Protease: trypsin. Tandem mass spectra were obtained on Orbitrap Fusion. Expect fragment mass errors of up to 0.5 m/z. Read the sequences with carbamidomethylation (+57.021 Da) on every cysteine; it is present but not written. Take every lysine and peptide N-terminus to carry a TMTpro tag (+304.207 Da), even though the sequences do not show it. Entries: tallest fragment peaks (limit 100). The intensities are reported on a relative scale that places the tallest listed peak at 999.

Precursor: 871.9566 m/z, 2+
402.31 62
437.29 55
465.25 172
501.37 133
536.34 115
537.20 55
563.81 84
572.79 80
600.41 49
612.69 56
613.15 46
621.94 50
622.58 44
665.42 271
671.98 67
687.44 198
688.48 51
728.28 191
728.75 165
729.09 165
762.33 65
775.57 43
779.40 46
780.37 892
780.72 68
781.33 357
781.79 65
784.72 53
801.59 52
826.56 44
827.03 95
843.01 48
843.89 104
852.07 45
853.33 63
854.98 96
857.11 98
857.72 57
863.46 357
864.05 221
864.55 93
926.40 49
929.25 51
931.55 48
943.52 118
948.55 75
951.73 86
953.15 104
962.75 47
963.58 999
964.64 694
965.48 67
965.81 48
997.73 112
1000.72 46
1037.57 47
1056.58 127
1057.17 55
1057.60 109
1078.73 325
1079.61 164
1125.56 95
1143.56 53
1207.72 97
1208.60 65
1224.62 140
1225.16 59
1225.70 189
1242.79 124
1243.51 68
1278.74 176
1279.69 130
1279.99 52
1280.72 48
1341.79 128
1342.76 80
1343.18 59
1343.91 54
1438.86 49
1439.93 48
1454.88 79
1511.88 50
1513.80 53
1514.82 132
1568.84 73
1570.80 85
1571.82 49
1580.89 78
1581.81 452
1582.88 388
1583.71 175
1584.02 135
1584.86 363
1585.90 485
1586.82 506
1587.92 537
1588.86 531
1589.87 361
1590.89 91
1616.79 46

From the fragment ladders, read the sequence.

Charge 2+ and m/z 871.9566 put the neutral mass of the precursor at 1741.899 Da.

y series from the C-terminal end, starting value H2O + H+ (19.018):
y? 402.31: +383.29 = a gap that this step does not resolve
y? 501.37: +99.06 = V
y? 600.41: +99.04 = V
y? 687.44: +87.03 = S
y? 963.58: +276.14 = a gap that fits E + F, or E + M(+15.99), or L/I + Y (order open)
y? 1078.73: +115.15 = D
y? 1207.72: +128.99 = E
y? 1278.74: +71.02 = A
How far from the last y ion to MH+? 464.17 = C(+57.02) with the terminal +304.21

Starting from a proton (1.007), the b series reads from the N-terminus:
b1 465.25: +464.24 = C(+57.02) with the terminal +304.21
b2 536.34: +71.09 = A
b3 665.42: +129.08 = E
b4 780.37: +114.95 = D
b5 943.52: +163.15 = Y
b6 1056.58: +113.06 = L/I
b7 1143.56: +86.98 = S
b9 1341.79: +198.23 = a gap that fits P + T, or V + V (order open)
b10 1454.88: +113.09 = L/I
b11 1568.84: +113.96 = N
Step from the final b ion to the whole peptide (MH+ - H2O): 156.06 = R

The peptide assignment is CAEDYLSVVLNR, for which the calculated mass is 1741.899 Da. The ladders do not distinguish L from I.

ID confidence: 99%
Annotated peaks: y3 402.31, y4 501.37, y5 600.41, y6 687.44, y8 963.58, y9 1078.73, y10 1207.72, y11 1278.74, b1 465.25, b2 536.34, b3 665.42, b4 780.37, b5 943.52, b6 1056.58, b7 1143.56, b9 1341.79, b10 1454.88, b11 1568.84, b4-H2O 762.33, b7-H2O 1125.56, b8-H2O 1224.62, a1 437.29, y6 13C 688.48, y8 13C 964.64, y9 13C 1079.61, y10 13C 1208.60, y11 13C 1279.69, b9 13C 1342.76